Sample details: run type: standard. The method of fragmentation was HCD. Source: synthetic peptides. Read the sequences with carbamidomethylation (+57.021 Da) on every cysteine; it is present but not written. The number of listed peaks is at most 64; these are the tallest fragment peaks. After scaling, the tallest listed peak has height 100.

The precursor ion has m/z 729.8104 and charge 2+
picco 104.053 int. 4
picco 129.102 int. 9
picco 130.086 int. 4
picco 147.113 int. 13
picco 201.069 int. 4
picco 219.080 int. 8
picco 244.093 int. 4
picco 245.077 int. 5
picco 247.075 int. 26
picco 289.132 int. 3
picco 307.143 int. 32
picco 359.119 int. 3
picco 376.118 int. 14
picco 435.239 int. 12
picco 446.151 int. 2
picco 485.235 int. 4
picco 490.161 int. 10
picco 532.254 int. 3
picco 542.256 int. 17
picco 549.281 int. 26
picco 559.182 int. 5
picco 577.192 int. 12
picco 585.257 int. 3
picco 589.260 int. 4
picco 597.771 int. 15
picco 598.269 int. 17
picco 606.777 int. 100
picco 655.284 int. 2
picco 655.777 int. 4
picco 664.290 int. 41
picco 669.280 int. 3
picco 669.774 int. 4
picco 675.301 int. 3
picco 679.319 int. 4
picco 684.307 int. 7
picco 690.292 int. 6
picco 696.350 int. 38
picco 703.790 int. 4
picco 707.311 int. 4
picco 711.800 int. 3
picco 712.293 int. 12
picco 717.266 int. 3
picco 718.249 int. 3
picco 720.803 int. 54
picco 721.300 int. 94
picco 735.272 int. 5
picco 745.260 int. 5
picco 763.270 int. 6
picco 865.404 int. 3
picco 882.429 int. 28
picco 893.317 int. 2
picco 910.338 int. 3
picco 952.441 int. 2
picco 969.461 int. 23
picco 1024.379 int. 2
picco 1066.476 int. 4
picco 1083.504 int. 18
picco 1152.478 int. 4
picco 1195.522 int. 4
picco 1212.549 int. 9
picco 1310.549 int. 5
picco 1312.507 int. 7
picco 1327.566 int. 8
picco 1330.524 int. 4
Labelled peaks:
y1+: 147.113
y2+: 307.143
y3+: 435.239
y4+: 549.281
y5+: 696.350
y6+: 882.429
y7+: 969.461
y7++: 485.235
y8+: 1083.504
y8++: 542.256
y9+: 1212.549
y9++: 606.777
y10+: 1327.566
y10++: 664.290
b2+: 247.075
b3+: 376.118
b4+: 490.161
b5+: 577.192
b6+: 763.270
b7+: 910.338
b8+: 1024.379
b9+: 1152.478
b10+: 1312.507
y1-H2O+: 129.102
y1-NH3+: 130.086
y2-H2O+: 289.132
y4-NH3+: 532.254
y5-NH3+: 679.319
y6-NH3+: 865.404
y7-NH3+: 952.441
y8-NH3+: 1066.476
y9-NH3+: 1195.522
y9-H2O++: 597.771
y9-NH3++: 598.269
y10-NH3+: 1310.549
y10-H2O++: 655.284
y10-NH3++: 655.777
b5-H2O+: 559.182
b6-H2O+: 745.260
b7-NH3+: 893.317
a2+: 219.080
a6+: 735.272
p-H2O++: 720.803
p-NH3++: 721.300
internal-EN: 244.093
internal-DE: 245.077
internal-DEN: 359.119
internal-DENS: 446.151
immonium M: 104.053
Interpretation: MDENSWFNKCK, 0.99
Modified residues: only the fixed ones | Formula: C62H91N17O20S2 | Explained intensity: 92%